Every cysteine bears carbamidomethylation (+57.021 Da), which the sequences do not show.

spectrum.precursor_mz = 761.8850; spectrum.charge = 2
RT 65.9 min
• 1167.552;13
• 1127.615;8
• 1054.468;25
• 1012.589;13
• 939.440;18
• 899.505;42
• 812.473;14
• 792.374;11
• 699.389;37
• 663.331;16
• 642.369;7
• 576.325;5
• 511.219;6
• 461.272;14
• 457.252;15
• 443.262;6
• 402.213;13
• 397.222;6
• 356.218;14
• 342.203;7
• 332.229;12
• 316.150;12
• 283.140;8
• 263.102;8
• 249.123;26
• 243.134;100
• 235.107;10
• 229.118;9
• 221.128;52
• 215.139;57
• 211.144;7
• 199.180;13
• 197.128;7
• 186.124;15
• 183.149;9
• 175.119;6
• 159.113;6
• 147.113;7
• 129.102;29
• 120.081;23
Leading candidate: LELLDFESDEGKK - 99%
Elemental formula: C67H107N15O25
Monoisotopic mass: 1521.7563 Da
Bond coverage: 9 of 12
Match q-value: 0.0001
Observed mass: 1521.755 Da
Peak identities:
• 1167.552;13 = y10
• 1127.615;8 = ?
• 1054.468;25 = y9
• 1012.589;13 = ?
• 939.440;18 = y8
• 899.505;42 = ?
• 812.473;14 = ?
• 792.374;11 = y7
• 699.389;37 = ?
• 663.331;16 = y6
• 642.369;7 = ?
• 576.325;5 = ?
• 511.219;6 = ?
• 461.272;14 = y4
• 457.252;15 = ?
• 443.262;6 = y4-H2O
• 402.213;13 = ?
• 397.222;6 = ?
• 356.218;14 = b3
• 342.203;7 = internal LLD
• 332.229;12 = y3
• 316.150;12 = ?
• 283.140;8 = ?
• 263.102;8 = internal DF
• 249.123;26 = ?
• 243.134;100 = b2
• 235.107;10 = internal DF-CO
• 229.118;9 = internal LD
• 221.128;52 = ?
• 215.139;57 = a2
• 211.144;7 = ?
• 199.180;13 = ?
• 197.128;7 = ?
• 186.124;15 = internal GK
• 183.149;9 = ?
• 175.119;6 = ?
• 159.113;6 = ?
• 147.113;7 = y1
• 129.102;29 = y1-H2O
• 120.081;23 = imm F

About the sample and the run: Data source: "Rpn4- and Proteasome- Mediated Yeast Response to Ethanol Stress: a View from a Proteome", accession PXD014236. Source species: Saccharomyces cerevisiae. Recorded for this sample: medium: YPD. Protein digestion was performed with trypsin. The experiment used Q Exactive HF as its mass spectrometer.